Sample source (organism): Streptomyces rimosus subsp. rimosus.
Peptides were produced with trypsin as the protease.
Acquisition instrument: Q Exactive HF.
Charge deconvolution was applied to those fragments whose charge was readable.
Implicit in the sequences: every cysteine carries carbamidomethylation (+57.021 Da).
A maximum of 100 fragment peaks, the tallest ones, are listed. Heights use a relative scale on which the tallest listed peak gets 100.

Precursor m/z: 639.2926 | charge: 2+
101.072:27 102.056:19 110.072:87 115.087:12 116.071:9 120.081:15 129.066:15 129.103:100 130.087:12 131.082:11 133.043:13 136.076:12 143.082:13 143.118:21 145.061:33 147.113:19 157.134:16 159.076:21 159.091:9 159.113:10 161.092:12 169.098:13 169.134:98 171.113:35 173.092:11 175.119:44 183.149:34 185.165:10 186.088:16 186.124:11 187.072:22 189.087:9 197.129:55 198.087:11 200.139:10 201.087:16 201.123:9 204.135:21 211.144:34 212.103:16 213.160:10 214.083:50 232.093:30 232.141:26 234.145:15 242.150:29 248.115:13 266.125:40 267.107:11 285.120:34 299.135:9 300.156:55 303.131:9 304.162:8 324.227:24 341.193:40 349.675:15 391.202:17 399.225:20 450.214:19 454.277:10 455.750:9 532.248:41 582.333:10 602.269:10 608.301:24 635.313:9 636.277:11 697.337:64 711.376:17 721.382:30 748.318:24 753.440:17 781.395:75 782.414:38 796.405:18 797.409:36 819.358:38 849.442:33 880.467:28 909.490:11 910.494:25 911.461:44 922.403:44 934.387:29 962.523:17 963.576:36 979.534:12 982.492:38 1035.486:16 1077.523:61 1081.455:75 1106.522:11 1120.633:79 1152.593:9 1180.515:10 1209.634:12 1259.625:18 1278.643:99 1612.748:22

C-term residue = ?
Arginine [R].

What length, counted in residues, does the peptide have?
12 residues in total.

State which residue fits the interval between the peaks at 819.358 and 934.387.
The separation is 115.029, consistent with aspartate (D) at residue mass 115.027.

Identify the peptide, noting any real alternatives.
PVFDATDGQDGR, 99%

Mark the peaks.
169.134 is a2; 1081.455 is y10; 197.129 is b2; 175.119 is y1; 532.248 is y5; 819.358 is y8; 934.387 is y9; 101.072 is Q immonium; 232.141 is y2; 748.318 is y7; 120.081 is F immonium; 1180.515 is y11

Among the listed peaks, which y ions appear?
y1, y2, y5, y7, y8, y9, y10 and y11.

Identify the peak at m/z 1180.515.
Ion: y11. m/z: 1180.515. Corresponds to the last 11 residues (VFDATDGQDGR), charge 1+.

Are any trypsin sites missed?
The peptide contains none.